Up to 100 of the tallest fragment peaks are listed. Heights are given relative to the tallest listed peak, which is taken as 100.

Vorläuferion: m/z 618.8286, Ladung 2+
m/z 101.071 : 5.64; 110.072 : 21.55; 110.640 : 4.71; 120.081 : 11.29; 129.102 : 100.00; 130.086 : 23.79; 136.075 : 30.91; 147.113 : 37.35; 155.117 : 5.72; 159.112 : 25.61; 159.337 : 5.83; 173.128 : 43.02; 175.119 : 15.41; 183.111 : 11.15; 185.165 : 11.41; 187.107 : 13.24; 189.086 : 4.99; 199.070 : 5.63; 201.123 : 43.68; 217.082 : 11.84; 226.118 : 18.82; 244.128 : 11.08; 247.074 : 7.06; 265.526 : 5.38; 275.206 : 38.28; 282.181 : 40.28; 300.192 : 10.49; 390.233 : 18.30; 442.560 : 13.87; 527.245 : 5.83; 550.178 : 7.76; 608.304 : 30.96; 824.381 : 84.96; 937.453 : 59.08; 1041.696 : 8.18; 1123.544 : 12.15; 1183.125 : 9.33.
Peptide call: LSVLSESMDKK (prob. 0.99)
Modified residues: none
Molecular formula: C52H93N13O19S
Intensity explained: 76%
Bond coverage: 7 of 10
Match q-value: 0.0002
Measured neutral mass: 1235.643 Da
Order taken from the database: L1-S2, S5-E6, S7-M8
What each peak is: 129.102 (y1-H2O); 130.086 (y1-NH3); 147.113 (y1); 159.112 (internal-SV-CO); 173.128 (a2); 183.111 (b2-H2O); 187.107 (internal-SV); 189.086 (internal-SE-CO); 199.070 (internal-SE-H2O); 201.123 (b2); 217.082 (internal-SE); 244.128 (internal-DK); 247.074 (internal-MD); 275.206 (y2); 282.181 (b3-H2O); 300.192 (b3); 390.233 (y3); 608.304 (y5); 824.381 (y7); 937.453 (y8)

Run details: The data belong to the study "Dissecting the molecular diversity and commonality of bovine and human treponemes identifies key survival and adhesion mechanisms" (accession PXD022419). Sample details: material: cell pellet. Digestion: trypsin. Data acquired on Q Exactive.